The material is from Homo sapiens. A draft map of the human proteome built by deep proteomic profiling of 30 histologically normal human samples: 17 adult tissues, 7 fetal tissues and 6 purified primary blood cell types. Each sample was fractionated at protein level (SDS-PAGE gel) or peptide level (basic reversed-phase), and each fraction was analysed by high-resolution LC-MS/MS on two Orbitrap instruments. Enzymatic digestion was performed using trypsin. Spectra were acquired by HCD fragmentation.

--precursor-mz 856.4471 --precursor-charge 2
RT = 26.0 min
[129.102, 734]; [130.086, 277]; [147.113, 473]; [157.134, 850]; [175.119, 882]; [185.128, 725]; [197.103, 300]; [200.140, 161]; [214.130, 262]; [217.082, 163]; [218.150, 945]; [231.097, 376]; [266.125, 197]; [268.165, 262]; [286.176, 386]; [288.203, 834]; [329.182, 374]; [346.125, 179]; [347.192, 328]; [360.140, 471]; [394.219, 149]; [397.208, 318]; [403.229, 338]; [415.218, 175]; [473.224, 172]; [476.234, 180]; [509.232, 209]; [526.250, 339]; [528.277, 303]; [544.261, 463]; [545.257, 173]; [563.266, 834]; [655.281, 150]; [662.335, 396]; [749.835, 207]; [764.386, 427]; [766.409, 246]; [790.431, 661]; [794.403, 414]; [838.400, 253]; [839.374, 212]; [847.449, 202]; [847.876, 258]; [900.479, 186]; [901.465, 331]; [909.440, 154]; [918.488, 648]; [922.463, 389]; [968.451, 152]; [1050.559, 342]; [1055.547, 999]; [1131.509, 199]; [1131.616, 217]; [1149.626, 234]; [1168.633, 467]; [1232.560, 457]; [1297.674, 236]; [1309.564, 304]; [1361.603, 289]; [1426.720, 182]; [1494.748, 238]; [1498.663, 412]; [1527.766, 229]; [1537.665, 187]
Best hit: ALTEELHQKVSEEAK (confidence 99%)
Modifications: none | Error: +0.5 ppm | Matched intensity: 75% | From protein: E3 ubiquitin-protein ligase RNF213 (RNF213, Q63HN8) | Protein positions: 3241-3255 | Protein's organism: Homo sapiens | Observed mass: 1710.880 Da | Stretches of unproven order: A1-L2
Labelled peaks: 129.102 (y1-H2O) | 130.086 (y1-NH3) | 147.113 (y1) | 157.134 (a2) | 185.128 (b2) | 200.140 (y2-H2O) | 217.082 (int SE) | 218.150 (y2) | 231.097 (int TE) | 266.125 (int HQ) | 268.165 (b3-H2O) | 286.176 (b3) | 329.182 (y3-H2O) | 346.125 (int SEE) | 347.192 (y3) | 360.140 (int TEE) | 394.219 (int HQK) | 397.208 (b4-H2O) | 415.218 (b4) | 473.224 (int LTEE) | 476.234 (y4) | 509.232 (int EELH) | 526.250 (b5-H2O) | 528.277 (y9²⁺) | 544.261 (b5) | 545.257 (y5-H2O) | 563.266 (y5) | 662.335 (y6) | 764.386 (y13²⁺) | 766.409 (a7) | 790.431 (y7) | 794.403 (b7) | 847.449 (parent-H2O²⁺) | 900.479 (y8-H2O) | 901.465 (y8-NH3) | 918.488 (y8) | 922.463 (b8) | 1050.559 (b9) | 1055.547 (y9) | 1131.616 (b10-H2O) | 1149.626 (b10) | 1168.633 (y10) | 1297.674 (y11) | 1426.720 (y12) | 1494.748 (b13) | 1527.766 (y13)